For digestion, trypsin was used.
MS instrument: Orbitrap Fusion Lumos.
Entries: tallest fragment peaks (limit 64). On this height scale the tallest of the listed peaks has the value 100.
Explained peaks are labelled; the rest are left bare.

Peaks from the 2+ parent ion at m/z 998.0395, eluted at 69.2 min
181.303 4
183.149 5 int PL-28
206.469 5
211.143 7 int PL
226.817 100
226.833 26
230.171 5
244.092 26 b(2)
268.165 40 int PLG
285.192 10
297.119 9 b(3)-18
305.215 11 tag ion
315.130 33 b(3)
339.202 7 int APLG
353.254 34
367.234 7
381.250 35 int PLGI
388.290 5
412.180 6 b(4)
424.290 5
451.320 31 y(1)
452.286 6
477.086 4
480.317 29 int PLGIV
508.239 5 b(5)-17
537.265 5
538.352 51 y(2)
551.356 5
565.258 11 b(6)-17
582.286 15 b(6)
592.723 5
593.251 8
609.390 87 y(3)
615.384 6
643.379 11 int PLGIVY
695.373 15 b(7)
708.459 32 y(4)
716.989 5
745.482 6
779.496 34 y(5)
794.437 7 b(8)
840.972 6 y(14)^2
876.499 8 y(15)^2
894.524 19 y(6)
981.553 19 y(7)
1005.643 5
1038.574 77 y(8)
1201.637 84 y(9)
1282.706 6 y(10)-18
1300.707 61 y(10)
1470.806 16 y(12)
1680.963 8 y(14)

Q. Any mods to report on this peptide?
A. Yes. What should be reported: a TMTpro tag on K17.

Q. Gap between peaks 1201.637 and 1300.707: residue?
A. The interval measures 99.070 and matches valine (V), residue mass 99.068.

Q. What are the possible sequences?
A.
1. NEAPLGIVYGSDAVASK(+304.21), 99%

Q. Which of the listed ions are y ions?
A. y1, y2, y3, y4, y5, y6, y7, y8, y9, y10, y12, y14 and y15.

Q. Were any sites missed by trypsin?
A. Missed sites: 0.